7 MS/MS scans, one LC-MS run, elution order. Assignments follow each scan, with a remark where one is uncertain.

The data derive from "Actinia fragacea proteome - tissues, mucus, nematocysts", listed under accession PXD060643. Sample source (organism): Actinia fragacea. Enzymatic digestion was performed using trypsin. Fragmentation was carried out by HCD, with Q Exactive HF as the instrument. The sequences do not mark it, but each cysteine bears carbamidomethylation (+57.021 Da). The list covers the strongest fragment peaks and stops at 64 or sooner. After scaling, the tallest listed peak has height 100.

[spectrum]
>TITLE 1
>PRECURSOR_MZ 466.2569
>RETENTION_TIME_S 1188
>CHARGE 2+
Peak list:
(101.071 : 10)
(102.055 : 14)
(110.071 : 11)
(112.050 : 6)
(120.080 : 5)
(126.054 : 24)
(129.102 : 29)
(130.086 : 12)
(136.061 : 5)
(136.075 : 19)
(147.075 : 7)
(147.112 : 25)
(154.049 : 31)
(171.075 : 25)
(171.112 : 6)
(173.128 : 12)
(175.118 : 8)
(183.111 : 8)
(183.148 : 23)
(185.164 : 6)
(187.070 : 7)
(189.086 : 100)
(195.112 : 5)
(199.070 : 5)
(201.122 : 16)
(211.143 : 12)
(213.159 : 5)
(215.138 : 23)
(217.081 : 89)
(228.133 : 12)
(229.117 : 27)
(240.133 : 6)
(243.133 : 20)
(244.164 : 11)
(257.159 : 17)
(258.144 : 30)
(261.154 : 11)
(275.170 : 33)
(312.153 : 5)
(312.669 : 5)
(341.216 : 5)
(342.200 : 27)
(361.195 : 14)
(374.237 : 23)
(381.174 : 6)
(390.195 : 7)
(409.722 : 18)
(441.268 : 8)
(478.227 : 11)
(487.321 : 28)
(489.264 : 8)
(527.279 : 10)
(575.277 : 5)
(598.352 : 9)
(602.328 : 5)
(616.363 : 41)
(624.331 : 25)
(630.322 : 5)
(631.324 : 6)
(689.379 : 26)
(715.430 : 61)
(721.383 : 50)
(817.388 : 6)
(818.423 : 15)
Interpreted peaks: 147.112 = y1; 275.170 = y2; 374.237 = y3; 487.321 = y4; 244.164 = y4^2; 616.363 = y5; 715.430 = y6; 217.081 = b2; 129.102 = y1-H2O; 130.086 = y1-NH3; 257.159 = y2-H2O; 258.144 = y2-NH3; 598.352 = y5-H2O; 199.070 = b2-H2O; 189.086 = a2; 185.164 = int LV-CO; 201.122 = int EV-CO; 213.159 = int LV; 215.138 = int EL-CO; 228.133 = int VQ; 229.117 = int EV; 243.133 = int EL; 341.216 = int LVQ; 342.200 = int VEL; 441.268 = int VELV; 101.071 = Q immonium; 102.055 = E immonium
Suggested sequence: SEVELVQK
ID confidence: secure, 99%
Modifications: none
Chemical formula: C40H70N10O15
Intensity explained: 60%
Bonds covered: 6 of 7

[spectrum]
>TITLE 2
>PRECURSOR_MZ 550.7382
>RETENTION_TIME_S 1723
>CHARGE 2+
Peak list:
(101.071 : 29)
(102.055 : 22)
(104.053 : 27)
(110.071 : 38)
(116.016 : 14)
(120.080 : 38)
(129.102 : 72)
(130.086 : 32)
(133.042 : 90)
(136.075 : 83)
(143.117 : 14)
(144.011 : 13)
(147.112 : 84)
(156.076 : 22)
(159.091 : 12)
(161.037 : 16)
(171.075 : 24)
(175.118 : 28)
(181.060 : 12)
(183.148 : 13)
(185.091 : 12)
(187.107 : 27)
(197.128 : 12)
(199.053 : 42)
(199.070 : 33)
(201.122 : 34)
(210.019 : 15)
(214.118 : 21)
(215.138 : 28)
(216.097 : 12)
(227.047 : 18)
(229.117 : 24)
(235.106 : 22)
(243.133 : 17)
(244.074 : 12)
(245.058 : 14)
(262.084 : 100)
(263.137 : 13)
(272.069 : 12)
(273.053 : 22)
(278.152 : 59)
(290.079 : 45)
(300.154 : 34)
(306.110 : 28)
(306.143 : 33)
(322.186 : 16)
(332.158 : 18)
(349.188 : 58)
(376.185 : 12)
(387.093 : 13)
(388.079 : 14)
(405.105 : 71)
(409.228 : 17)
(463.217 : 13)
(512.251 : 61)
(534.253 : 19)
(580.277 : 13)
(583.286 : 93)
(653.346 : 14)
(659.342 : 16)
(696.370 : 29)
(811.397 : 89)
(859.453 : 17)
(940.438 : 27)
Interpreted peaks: 147.112 = y1; 278.152 = y2; 349.188 = y3; 512.251 = y4; 583.286 = y5; 696.370 = y6; 811.397 = y7; 940.438 = y8; 290.079 = b2; 405.105 = b3; 129.102 = y1-H2O; 130.086 = y1-NH3; 332.158 = y3-NH3; 272.069 = b2-H2O; 387.093 = b3-H2O; 133.042 = a1; 262.084 = a2; 201.122 = int DI-CO; 229.117 = int DI; 235.106 = int AY; 300.154 = int DIA; 306.143 = int AYA; 463.217 = int DIAY; 102.055 = E immonium; 104.053 = M immonium; 136.075 = Y immonium
Suggested sequence: CEDIAYAMK
ID confidence: secure, 99%
Modifications: only the fixed ones
Chemical formula: C46H73N11O16S2
Intensity explained: 63%
Bonds covered: 8 of 8

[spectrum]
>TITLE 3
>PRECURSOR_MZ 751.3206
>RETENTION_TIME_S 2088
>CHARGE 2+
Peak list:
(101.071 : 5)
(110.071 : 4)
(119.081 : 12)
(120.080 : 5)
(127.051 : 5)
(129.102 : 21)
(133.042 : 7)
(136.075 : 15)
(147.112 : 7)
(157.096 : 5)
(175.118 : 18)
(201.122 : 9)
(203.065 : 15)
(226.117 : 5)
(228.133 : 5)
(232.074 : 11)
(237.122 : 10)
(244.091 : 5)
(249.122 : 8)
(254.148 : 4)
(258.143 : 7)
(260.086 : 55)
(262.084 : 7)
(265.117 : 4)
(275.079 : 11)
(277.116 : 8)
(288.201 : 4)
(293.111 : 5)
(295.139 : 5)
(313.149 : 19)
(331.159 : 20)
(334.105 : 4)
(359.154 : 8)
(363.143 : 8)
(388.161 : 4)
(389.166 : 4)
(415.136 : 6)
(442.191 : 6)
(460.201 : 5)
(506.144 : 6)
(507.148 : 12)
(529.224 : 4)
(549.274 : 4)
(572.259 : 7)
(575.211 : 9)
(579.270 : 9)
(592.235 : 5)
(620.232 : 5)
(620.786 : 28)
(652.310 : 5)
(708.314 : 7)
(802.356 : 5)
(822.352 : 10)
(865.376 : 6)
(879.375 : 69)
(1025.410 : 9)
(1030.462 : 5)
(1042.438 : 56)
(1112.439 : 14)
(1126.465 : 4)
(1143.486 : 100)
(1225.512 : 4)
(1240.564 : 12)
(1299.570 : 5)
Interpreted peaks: 175.118 = y1; 288.201 = y2; 549.274 = y4; 865.376 = y7; 1025.410 = y8; 1112.439 = y9; 1225.512 = y10; 277.116 = b2; 249.122 = a2; 120.080 = F immonium; 133.042 = C(cam) immonium
Suggested sequence: EFLSCSNDCTIR
ID confidence: probable, 90%
Modifications: only the fixed ones
Chemical formula: C60H96N18O23S2
Intensity explained: 11%
Bonds covered: 7 of 11

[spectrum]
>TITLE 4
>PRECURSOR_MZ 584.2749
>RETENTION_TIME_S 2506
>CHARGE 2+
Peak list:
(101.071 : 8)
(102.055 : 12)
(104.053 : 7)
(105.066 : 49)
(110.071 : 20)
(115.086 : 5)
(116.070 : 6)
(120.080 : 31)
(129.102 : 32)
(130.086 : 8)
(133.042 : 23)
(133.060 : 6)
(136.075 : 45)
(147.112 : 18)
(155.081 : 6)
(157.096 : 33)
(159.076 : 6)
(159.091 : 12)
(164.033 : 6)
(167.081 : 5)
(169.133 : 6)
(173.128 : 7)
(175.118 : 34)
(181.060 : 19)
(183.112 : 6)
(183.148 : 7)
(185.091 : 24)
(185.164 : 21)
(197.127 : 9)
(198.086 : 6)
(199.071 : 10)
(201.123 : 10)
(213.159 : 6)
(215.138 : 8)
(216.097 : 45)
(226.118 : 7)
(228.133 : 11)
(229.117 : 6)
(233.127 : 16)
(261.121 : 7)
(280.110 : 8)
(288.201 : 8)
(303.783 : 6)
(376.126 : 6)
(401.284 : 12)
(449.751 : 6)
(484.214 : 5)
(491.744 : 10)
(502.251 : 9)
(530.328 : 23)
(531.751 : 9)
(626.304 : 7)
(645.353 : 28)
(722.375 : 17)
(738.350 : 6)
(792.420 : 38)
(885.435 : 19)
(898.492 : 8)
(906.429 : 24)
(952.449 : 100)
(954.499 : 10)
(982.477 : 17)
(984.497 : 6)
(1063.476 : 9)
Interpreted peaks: 175.118 = y1; 288.201 = y2; 401.284 = y3; 530.328 = y4; 645.353 = y5; 792.420 = y6; 952.449 = y7; 216.097 = b2; 376.126 = b3; 1063.476 = y8-NH3; 531.751 = y8-H2O^2; 198.086 = b2-H2O; 199.071 = b2-NH3; 101.071 = Q immonium; 102.055 = E immonium; 120.080 = F immonium; 133.042 = C(cam) immonium
Suggested sequence: SQCFDELIR
ID confidence: secure, 99%
Modifications: only the fixed ones
Chemical formula: C49H78N14O17S
Intensity explained: 40%
Bonds covered: 7 of 8

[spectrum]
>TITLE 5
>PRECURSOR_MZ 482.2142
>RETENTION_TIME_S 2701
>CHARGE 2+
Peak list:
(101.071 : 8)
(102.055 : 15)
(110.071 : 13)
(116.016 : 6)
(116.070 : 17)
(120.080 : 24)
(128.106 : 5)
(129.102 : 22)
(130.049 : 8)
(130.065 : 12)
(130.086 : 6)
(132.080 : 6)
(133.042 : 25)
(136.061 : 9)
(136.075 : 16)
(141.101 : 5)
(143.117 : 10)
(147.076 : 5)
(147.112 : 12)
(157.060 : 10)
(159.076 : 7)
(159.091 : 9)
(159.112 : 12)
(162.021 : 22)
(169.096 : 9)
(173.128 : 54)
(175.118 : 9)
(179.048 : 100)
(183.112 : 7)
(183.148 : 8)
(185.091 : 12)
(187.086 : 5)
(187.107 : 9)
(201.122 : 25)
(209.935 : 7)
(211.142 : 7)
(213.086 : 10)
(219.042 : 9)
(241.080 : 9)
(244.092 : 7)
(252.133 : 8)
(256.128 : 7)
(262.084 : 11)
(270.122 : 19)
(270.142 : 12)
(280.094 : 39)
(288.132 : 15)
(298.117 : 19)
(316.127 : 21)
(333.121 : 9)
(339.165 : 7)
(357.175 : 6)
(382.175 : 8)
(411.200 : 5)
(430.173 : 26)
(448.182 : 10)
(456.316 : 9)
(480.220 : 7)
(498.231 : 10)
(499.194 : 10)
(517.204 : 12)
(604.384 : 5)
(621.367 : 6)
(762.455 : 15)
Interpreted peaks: 179.048 = y1; 280.094 = y2; 448.182 = y4; 316.127 = b2; 262.084 = y2-H2O; 333.121 = y3-H2O; 430.173 = y4-H2O; 517.204 = y5-H2O; 298.117 = b2-H2O; 411.200 = b3-H2O; 498.231 = b4-H2O; 102.055 = a1; 288.132 = a2; 256.128 = int SPA; 357.175 = int SPAT; 133.042 = C(cam) immonium; 159.091 = W immonium
Suggested sequence: EWISPATC
ID confidence: probable, 95%
Modifications: only the fixed ones
Chemical formula: C42H62N10O14S
Intensity explained: 39%
Bonds covered: 4 of 7

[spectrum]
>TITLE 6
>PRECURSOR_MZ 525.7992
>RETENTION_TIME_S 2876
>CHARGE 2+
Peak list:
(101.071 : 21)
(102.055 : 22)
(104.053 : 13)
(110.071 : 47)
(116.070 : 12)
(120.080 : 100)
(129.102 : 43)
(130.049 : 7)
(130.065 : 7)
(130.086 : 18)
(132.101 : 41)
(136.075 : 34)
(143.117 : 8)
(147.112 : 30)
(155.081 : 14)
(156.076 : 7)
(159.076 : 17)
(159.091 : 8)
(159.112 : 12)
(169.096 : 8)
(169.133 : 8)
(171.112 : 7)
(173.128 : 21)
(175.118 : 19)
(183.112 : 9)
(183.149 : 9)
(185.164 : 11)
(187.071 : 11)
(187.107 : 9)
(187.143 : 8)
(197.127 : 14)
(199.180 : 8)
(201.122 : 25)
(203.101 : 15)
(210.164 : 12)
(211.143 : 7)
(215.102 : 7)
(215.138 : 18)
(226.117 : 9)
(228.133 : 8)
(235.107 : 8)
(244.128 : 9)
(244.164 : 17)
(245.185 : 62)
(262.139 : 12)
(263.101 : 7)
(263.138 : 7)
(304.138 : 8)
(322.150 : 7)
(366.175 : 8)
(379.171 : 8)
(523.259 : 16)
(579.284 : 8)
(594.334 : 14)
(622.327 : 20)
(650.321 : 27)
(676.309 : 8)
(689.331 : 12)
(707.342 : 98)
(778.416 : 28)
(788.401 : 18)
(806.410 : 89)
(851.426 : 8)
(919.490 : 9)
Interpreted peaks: 132.101 = y1; 245.185 = y2; 322.150 = b3; 379.171 = b4; 579.284 = b6; 650.321 = b7; 707.342 = b8; 806.410 = b9; 919.490 = b10; 304.138 = b3-H2O; 689.331 = b8-H2O; 788.401 = b9-H2O; 622.327 = a7; 778.416 = a9; 228.133 = int AGV; 110.071 = H immonium
Suggested sequence: SPHGSLAGVLL
ID confidence: secure, 99%
Modifications: none
Chemical formula: C47H79N13O14
Intensity explained: 40%
Bonds covered: 7 of 10

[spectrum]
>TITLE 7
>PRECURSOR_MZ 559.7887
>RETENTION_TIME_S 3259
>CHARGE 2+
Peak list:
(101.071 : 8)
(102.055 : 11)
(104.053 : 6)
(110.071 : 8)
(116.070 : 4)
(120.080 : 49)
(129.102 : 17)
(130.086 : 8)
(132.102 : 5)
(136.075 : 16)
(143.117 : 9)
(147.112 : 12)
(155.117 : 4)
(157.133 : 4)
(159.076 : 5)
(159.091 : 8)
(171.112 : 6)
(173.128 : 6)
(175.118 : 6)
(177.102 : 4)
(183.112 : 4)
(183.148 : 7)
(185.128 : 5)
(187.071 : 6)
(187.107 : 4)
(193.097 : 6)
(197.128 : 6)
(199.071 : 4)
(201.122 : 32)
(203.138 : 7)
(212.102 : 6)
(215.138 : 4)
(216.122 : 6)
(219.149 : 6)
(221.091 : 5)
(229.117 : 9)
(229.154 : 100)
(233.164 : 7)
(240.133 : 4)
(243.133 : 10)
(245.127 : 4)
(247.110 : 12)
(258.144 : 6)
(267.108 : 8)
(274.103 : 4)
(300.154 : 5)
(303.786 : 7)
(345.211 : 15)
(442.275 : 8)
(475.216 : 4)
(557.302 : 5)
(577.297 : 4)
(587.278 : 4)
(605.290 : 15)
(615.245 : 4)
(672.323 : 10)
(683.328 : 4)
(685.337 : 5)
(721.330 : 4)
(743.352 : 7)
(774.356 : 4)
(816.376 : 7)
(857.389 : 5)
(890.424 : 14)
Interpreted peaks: 132.102 = y1; 229.154 = y2; 672.323 = b6; 743.352 = b7; 890.424 = b8; 258.144 = a3; 102.055 = E immonium; 120.080 = F immonium
Suggested sequence: DGIKEEAFPL
ID confidence: uncertain, 55%
Alternative assignments: none of these (uncertain, 45%)